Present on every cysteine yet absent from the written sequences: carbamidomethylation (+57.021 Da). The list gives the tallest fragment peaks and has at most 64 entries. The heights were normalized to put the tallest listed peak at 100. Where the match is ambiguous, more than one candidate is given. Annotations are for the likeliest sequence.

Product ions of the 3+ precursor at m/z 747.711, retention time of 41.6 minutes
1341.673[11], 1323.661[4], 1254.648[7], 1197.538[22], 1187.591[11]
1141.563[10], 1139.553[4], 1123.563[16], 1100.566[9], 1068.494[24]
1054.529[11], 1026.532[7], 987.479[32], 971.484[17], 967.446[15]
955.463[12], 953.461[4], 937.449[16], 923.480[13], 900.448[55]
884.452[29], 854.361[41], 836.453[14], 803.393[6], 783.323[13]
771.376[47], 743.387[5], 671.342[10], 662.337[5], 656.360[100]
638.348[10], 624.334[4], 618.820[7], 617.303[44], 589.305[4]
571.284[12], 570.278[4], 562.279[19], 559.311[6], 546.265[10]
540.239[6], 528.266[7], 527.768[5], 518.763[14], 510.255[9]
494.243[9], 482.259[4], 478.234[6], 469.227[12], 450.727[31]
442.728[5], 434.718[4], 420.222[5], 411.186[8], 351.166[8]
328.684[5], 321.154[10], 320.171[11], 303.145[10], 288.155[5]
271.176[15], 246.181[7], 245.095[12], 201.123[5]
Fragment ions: y2 246.181, y5 559.311, y6 656.360, y6²⁺ 328.684, y7 803.393, y8 900.448, y8²⁺ 450.727, y9 987.479, y9²⁺ 494.243, y10 1100.566, y11 1187.591, b2 320.171, b4 546.265, b5 617.303, b7 771.376, b8²⁺ 434.718, b9 955.463, b9²⁺ 478.234, b10 1054.529, b10²⁺ 527.768, b11 1141.563, b11²⁺ 571.284, b12 1254.648, b13 1341.673, b13²⁺ 671.342, y6-H2O 638.348, y8-CH4SO 836.453, y9-CH4SO 923.480, b2-NH3 303.145, b9-H2O 937.449, b9-H2O²⁺ 469.227, b10-H2O²⁺ 518.763, b11-H2O²⁺ 562.279, b12-H2O²⁺ 618.820, b13-H2O 1323.661, b13-H2O²⁺ 662.337, a5 589.305, a7 743.387, a10 1026.532, internal-SL 201.123, internal-PM[Oxidation] 245.095, internal-SLS 288.155, internal-PPSE 411.186, internal-PPSEV 510.255
Candidates: {"YRPEAPGPSVSLSPM[Oxidation]PPSEVK": "99%"}
Elemental formula: C99H157N25O32S; Calculated monoisotopic mass: 2240.1147 Da; Intensity explained: 72%; Backbone bonds with an ion: 14 of 20; From protein: Sodium channel modifier 1 (SCNM1, Q9BWG6); Location: 132-152; Species: Homo sapiens; Order not fixed by the main ion series: Y1-R2, P3-E4, P6-G7, P17-E19, V20-K21

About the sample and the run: The sample was taken from Homo sapiens. The protease used was trypsin. MS/MS fragmentation: HCD.